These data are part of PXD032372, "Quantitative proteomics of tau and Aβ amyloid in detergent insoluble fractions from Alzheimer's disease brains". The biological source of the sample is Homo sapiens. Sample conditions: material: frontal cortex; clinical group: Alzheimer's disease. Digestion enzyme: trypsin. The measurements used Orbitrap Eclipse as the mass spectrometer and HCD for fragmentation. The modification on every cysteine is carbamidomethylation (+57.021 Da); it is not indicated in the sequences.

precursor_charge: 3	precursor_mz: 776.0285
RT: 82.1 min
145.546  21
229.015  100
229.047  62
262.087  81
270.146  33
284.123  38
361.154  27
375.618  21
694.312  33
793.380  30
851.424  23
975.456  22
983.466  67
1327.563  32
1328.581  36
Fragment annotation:
b2: 262.087
y16 2+: 983.466
internal-PAD: 284.123
y5: 694.312
y10: 1327.563
y6: 793.380
b3: 361.154
Top hit: TCVPADINKEEEFVEEFNR
Est. probability: 90%
Next best: -
Mods: only the fixed ones
Formula: C100H152N26O36S
Monoisotopic mass: 2325.0583 Da
Explained intensity: 49%
Protein: E3 ubiquitin-protein ligase XIAP (XIAP, P98170)
Protein positions: 11-29
Protein's organism: Homo sapiens
Order not fixed by the main ion series: T1-C2, P4-K9, E10-F13, E15-R19